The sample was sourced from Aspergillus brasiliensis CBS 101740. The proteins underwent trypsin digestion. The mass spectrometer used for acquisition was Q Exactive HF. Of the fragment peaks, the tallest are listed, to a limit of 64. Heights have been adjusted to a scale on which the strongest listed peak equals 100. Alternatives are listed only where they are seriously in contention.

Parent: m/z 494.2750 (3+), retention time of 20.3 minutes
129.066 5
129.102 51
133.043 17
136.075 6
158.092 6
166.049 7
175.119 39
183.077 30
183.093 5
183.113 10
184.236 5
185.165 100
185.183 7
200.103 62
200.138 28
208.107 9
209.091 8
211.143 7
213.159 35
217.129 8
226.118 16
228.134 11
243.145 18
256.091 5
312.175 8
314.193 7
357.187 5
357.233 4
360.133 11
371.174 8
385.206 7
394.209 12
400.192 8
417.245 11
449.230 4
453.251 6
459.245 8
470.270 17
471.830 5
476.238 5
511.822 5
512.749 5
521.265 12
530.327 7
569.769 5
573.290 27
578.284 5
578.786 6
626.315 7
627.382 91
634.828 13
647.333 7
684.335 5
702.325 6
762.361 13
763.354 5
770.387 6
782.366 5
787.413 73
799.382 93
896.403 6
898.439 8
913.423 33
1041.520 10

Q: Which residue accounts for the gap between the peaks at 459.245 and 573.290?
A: They sit 114.045 apart, and that matches asparagine (N) (residue mass 114.043).

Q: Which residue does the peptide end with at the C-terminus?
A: That is arginine (R).

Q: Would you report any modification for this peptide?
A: No.

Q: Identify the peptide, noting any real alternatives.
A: LVLNKNPENFHR, 0.90

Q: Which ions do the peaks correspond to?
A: 158.092 (y1-NH3); 175.119 (y1); 185.165 (a2); 200.138 (internal LN-CO); 213.159 (b2); 228.134 (internal LN); 243.145 (internal NK); 312.175 (y2); 357.187 (internal NKN); 400.192 (y6(2+)); 459.245 (y3); 470.270 (internal LNKN); 512.749 (y8-NH3(2+)); 521.265 (y8(2+)); 569.769 (y9-NH3(2+)); 573.290 (y4); 578.284 (y9(2+)); 578.786 (y9(2+) M+1); 626.315 (y10-NH3(2+)); 634.828 (y10(2+)); 702.325 (y5); 799.382 (y6); 896.403 (y7-NH3); 913.423 (y7); 1041.520 (y8)

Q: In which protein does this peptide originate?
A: Catalase core domain-containing protein (ASPBRDRAFT_208500, A0A1L9UDN4), residues 330 to 341.

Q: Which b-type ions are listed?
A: b2.

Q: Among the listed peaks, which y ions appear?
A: y1, y2, y3, y4, y5, y6, y7, y8, y9 and y10.